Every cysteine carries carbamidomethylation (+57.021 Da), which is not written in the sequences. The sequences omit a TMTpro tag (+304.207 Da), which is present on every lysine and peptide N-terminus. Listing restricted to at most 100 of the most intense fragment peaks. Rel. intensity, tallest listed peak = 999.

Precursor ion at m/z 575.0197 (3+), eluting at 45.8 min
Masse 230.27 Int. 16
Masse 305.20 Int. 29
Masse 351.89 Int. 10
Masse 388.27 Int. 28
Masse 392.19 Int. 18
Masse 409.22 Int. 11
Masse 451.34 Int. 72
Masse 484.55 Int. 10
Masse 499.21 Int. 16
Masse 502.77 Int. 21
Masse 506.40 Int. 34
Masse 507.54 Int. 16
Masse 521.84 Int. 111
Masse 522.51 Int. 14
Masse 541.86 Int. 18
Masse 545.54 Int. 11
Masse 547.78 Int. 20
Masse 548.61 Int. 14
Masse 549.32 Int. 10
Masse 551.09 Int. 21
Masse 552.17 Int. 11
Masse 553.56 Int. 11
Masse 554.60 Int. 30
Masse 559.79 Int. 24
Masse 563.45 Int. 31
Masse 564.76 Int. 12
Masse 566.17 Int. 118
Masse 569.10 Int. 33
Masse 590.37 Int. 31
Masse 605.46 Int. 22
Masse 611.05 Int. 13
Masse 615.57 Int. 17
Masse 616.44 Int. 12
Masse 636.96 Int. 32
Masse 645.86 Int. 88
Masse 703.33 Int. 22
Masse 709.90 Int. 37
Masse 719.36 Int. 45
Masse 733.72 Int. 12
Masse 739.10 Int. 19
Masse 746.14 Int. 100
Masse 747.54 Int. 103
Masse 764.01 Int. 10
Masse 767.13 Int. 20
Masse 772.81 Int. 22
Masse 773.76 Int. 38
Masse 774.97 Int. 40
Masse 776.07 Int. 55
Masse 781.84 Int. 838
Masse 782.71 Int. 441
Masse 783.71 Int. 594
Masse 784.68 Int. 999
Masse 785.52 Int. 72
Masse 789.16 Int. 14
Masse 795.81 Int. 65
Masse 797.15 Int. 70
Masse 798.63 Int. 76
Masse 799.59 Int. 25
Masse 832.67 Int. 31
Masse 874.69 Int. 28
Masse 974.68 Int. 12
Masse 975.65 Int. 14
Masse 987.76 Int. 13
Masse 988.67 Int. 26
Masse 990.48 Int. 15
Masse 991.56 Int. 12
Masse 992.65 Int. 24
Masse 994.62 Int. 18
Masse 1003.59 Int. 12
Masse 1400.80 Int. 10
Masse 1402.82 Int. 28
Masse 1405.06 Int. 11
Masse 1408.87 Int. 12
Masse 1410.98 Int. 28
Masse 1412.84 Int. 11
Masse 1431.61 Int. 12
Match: SNVNIGNLRK
Certainty: highly likely
Error: -1.4 ppm | Matched intensity: 6% | Bonds covered: 5 of 9 | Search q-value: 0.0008 | Species: Homo sapiens | Measured neutral mass: 1722.037 Da | Order taken from the database: S1-N2, G6-R9
Assigned peaks:
- y1, 451.34
- y7++, 559.79
- b2, 506.40
- b3, 605.46
- b4, 719.36
- b5, 832.67
- b9++, 636.96
- y2-NH3, 590.37

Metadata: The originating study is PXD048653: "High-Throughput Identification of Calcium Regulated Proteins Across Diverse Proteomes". Species of origin: Homo sapiens. Sample details: strain: HEK293T; material: cell lysate, soluble fraction after heating; treatment: thermal gradient 42-62 °C (PISA); fraction: 2. Enzyme: trypsin. Instrument used: Orbitrap Eclipse. Fragmentation used: CID. Fragment masses are of low resolution, good to about 0.5 m/z.